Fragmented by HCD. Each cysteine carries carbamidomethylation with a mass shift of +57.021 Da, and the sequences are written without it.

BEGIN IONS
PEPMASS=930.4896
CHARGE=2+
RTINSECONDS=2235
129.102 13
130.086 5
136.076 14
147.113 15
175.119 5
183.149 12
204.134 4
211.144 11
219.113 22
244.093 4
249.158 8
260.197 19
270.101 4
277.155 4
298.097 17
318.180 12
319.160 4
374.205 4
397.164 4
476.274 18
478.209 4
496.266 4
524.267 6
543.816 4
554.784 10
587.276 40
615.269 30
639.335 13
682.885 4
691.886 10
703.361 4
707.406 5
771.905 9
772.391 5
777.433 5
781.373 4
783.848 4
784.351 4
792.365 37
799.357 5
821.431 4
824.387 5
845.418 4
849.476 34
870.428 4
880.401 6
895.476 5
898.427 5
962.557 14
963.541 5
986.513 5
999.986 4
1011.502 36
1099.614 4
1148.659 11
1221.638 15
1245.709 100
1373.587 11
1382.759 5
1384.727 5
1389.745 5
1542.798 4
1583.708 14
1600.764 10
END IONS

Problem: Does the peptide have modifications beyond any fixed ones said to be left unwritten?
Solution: No, there is none to report.

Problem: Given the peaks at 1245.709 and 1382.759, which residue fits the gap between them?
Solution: It works out to 137.050, which fits histidine (H) (residue mass 137.059).

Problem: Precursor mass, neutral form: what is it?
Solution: Taking the proton mass 1.00728 off the m/z and then multiplying by 2 gives 1858.965 Da.

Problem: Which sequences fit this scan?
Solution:
#1 AFVCHPSVLPIYSELK (prob. 99%)

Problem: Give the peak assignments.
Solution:
147.113: y1
260.197: y2
476.274: y4
639.335: y5
849.476: y7
962.557: y8
1148.659: y10
1245.709: y11
1382.759: y12
691.886: y12 2+
1542.798: y13
771.905: y13 2+
821.431: y14 2+
219.113: b2
318.180: b3
478.209: b4
615.269: b5
799.357: b7
898.427: b8
1011.502: b9
554.784: b10 2+
1221.638: b11
1384.727: b12
1600.764: b14
129.102: y1-H2O
130.086: y1-NH3
682.885: y12-H2O 2+
880.401: b8-H2O
587.276: a5
870.428: a8
183.149: internal LP-CO
211.144: internal LP
249.158: internal IY-CO
270.101: internal CH-CO
277.155: internal IY
298.097: internal CH
374.205: internal PIY
397.164: internal VCH
703.361: internal PIYSEL
136.076: imm Y

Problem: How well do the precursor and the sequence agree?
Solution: The expected m/z is 930.4898, making the error -0.3 ppm.

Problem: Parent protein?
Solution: Sodium-coupled neutral amino acid symporter 1 (SLC38A1, Q9H2H9), residues 285 to 300.

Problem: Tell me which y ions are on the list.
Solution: y1, y2, y4, y5, y7, y8, y10, y11, y12, y13 and y14.

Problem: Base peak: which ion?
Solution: Ion: y11. m/z: 1245.709. Corresponds to the last 11 residues (PSVLPIYSELK), charge 1+.